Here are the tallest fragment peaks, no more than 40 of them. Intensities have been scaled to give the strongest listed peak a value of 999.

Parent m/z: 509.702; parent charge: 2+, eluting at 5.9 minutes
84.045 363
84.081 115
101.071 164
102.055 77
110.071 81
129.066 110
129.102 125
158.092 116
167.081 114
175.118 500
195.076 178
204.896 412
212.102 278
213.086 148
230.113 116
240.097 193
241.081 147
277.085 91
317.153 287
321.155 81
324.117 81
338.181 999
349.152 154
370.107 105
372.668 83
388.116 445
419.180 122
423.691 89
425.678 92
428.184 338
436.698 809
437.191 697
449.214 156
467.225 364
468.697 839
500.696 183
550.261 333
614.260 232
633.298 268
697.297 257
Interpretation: QEM[Oxidation]M[Oxidation]EYR [0.99]
Formula: C40H63N11O16S2
Calculated monoisotopic mass: 1017.3896 Da
Matched intensity: 46%
Cleavages seen: 4 of 6
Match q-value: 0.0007
Protein match: Desmin (Des, P31001)
Residues: 318-324
Taxon: Mus musculus
Residues whose order the peaks leave open: Q1-M3
Peak annotations: 175.12 is y1 | 338.18 is y2 | 467.23 is y3 | 614.26 is y4 | 158.09 is y1-NH3 | 321.16 is y2-NH3 | 449.21 is y3-H2O | 550.26 is y4-CH4SO | 697.30 is y5-CH4SO | 240.10 is b2-H2O | 241.08 is b2-NH3 | 388.12 is b3-NH3 | 101.07 is a1 | 230.11 is a2 | 500.70 is prec-H2O^2 | 84.05 is imm(E-H2O) | 102.06 is imm(E)

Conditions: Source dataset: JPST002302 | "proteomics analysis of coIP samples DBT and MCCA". The origin of the sample is Mus musculus. Recorded for this sample: genotype: wild type; treatment: IgG control pull-down. The digesting enzyme was trypsin. Acquired on Q Exactive with HCD.